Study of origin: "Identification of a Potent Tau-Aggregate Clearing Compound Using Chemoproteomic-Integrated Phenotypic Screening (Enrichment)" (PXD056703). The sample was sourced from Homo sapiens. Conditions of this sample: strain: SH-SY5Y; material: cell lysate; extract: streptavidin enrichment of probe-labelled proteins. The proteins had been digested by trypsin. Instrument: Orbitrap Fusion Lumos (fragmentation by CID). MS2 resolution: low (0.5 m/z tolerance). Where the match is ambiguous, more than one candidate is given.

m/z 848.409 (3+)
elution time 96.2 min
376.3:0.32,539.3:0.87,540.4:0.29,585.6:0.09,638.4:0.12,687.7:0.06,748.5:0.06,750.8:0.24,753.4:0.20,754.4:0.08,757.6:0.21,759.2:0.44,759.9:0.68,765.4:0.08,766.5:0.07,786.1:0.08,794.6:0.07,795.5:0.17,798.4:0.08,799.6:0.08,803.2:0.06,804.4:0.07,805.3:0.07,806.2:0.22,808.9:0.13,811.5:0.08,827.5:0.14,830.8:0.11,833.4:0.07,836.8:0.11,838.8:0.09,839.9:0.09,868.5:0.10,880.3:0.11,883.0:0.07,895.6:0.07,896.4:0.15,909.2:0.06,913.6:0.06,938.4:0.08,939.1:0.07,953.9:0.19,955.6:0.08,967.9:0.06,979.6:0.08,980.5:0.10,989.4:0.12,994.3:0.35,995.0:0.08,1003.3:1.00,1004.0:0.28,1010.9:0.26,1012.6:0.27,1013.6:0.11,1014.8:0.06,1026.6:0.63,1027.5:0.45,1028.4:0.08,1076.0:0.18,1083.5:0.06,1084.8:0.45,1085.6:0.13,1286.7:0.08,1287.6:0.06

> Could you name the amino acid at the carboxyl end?
The residue is lysine (K).

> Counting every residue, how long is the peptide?
Residue count: 21.

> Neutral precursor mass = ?
2542.205 Da, which is the difference m/z − 1.00728 multiplied by 3.

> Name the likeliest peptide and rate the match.
#1 IDFVAHDDIPYSSAGSDDVYK[+229.1629] (prob. 0.99)

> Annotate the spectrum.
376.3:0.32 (y1),539.3:0.87 (y2),540.4:0.29 (y2 13C),585.6:0.09 (?),638.4:0.12 (y3),687.7:0.06 (?),748.5:0.06 (?),750.8:0.24 (?),753.4:0.20 (y4),754.4:0.08 (y4 13C),757.6:0.21 (b14-H2O++),759.2:0.44 (y12++),759.9:0.68 (?),765.4:0.08 (?),766.5:0.07 (?),786.1:0.08 (b15-H2O++),794.6:0.07 (?),795.5:0.17 (?),798.4:0.08 (b7),799.6:0.08 (?),803.2:0.06 (?),804.4:0.07 (?),805.3:0.07 (?),806.2:0.22 (?),808.9:0.13 (?),811.5:0.08 (?),827.5:0.14 (?),830.8:0.11 (?),833.4:0.07 (?),836.8:0.11 (?),838.8:0.09 (b16++),839.9:0.09 (?),868.5:0.10 (y5),880.3:0.11 (?),883.0:0.07 (?),895.6:0.07 (?),896.4:0.15 (?),909.2:0.06 (?),913.6:0.06 (?),938.4:0.08 (?),939.1:0.07 (?),953.9:0.19 (b18++),955.6:0.08 (y6),967.9:0.06 (?),979.6:0.08 (?),980.5:0.10 (?),989.4:0.12 (?),994.3:0.35 (?),995.0:0.08 (?),1003.3:1.00 (b19++),1004.0:0.28 (?),1010.9:0.26 (?),1012.6:0.27 (y7),1013.6:0.11 (y7 13C),1014.8:0.06 (?),1026.6:0.63 (b9),1027.5:0.45 (b9 13C),1028.4:0.08 (?),1076.0:0.18 (?),1083.5:0.06 (y8),1084.8:0.45 (y18++ or b20++),1085.6:0.13 (?),1286.7:0.08 (b11),1287.6:0.06 (b11 13C)

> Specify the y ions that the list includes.
y1, y2, y3, y4, y5, y6, y7, y8 and y12.

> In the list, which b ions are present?
b7, b9, b11, b16, b18 and b19.

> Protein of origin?
Choline-phosphate cytidylyltransferase A (PCYT1A, P49585), residues 163 to 183 (other genes whose proteins hold it: 1).